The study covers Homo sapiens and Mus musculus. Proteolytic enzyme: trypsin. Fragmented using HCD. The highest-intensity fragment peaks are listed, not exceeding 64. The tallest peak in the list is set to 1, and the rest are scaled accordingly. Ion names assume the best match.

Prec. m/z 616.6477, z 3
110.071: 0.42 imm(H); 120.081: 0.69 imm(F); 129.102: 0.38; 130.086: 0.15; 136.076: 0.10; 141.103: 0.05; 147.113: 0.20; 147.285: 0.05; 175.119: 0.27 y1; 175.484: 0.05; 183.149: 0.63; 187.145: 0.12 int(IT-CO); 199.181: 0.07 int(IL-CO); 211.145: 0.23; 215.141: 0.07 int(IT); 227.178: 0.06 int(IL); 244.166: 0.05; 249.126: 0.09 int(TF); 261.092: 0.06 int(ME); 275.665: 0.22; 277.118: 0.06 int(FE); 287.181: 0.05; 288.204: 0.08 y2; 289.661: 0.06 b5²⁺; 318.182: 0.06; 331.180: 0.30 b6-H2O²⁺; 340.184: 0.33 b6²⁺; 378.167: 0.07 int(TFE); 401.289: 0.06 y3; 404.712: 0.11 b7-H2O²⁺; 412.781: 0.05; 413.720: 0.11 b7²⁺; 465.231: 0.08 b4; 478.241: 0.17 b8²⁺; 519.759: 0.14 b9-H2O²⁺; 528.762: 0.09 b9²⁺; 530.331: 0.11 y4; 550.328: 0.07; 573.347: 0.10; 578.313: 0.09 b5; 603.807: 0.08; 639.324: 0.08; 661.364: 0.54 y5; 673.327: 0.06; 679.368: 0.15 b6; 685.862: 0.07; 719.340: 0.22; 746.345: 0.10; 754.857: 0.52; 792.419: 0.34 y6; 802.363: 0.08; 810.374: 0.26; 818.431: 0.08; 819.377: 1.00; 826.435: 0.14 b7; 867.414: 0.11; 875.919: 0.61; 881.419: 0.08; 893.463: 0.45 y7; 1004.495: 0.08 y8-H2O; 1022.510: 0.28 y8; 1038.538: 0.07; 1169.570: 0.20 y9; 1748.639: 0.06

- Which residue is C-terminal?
  That is arginine (R).

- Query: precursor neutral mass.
  1846.921 Da, found by subtracting 1.00728 from the m/z and multiplying the difference by 3.

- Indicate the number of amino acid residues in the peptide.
  A total of 15 residues.

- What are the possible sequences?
  HRGNITFETMMEILR
Reliability: firm

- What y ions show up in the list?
  y1, y2, y3, y4, y5, y6, y7, y8 and y9.